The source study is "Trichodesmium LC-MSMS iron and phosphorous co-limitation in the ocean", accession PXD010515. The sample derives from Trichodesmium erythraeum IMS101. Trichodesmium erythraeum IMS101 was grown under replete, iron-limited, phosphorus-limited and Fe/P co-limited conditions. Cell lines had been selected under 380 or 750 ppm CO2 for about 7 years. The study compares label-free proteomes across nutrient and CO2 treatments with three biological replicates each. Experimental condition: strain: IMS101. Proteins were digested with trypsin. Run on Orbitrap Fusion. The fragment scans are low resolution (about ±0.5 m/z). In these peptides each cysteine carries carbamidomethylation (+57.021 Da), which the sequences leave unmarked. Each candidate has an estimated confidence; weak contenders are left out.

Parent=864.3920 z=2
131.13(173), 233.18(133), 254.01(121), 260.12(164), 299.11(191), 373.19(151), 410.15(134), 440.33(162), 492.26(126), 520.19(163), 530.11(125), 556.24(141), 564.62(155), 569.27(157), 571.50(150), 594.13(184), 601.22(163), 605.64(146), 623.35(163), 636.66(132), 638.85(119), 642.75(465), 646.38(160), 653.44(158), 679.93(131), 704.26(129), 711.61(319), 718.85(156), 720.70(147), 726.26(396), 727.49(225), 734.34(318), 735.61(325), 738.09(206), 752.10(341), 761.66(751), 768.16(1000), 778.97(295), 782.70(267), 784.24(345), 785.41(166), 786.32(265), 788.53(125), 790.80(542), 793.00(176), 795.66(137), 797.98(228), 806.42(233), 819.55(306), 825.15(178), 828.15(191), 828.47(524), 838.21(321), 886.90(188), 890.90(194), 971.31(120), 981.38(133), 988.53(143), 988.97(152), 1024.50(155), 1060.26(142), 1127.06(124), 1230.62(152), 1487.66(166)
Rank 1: LQGACSSCPSSTMTLK
Assignment confidence: fairly high, 90%
Modifications: only the fixed ones
Elemental formula: C68H118N20O26S3
Error: +0.4 ppm
Intensity explained: 8%
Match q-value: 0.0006
Organism: Trichodesmium erythraeum
Measured neutral mass: 1726.769 Da
Order not fixed by the main ion series: L1-G3, C8-T12, M13-T14, L15-K16
Explained peaks: 260.12 = y2 +LK, 492.26 = y4 +MT, 1024.50 = y9, 556.24 = y10 2+ +S, 679.93 = y12 2+ +CS, 299.11 = b3 +LQG, 530.11 = b5 +AC, 704.26 = b7 +SS